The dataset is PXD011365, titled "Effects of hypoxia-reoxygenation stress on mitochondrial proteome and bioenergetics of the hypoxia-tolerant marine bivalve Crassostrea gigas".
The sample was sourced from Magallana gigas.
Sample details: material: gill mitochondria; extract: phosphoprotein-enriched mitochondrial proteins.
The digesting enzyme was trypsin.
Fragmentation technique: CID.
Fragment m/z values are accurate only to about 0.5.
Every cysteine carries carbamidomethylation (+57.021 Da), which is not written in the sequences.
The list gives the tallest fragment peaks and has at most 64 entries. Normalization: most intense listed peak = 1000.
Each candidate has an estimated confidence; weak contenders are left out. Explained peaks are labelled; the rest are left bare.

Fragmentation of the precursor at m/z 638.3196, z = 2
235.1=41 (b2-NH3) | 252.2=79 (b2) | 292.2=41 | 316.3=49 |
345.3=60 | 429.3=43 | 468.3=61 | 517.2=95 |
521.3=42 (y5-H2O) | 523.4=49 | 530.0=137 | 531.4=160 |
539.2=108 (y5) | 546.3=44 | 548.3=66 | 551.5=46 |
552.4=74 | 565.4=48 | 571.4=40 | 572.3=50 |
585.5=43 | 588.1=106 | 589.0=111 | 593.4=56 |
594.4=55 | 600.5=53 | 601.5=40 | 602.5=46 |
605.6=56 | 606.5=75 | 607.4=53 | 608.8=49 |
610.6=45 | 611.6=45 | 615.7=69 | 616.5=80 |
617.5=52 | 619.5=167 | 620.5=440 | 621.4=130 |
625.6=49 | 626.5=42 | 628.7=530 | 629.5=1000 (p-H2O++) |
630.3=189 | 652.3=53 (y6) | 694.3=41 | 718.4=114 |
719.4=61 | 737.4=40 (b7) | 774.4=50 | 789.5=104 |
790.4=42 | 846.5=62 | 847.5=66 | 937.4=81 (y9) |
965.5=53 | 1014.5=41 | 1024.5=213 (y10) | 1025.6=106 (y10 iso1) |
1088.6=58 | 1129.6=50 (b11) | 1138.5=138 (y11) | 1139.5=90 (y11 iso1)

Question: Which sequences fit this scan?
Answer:
1. HNSGEVISTGFK, 0.99

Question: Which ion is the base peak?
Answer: The identity of the m/z 629.5 peak is p-H2O++: the whole peptide after loss of water.

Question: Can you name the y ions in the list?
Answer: y5, y6, y9, y10 and y11.

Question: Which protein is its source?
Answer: Active breakpoint cluster region-related protein (A0A8W8K3P3), residues 364 to 375; the same sequence is also encoded elsewhere (other genes: 1).

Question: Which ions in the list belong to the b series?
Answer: b2, b7 and b11.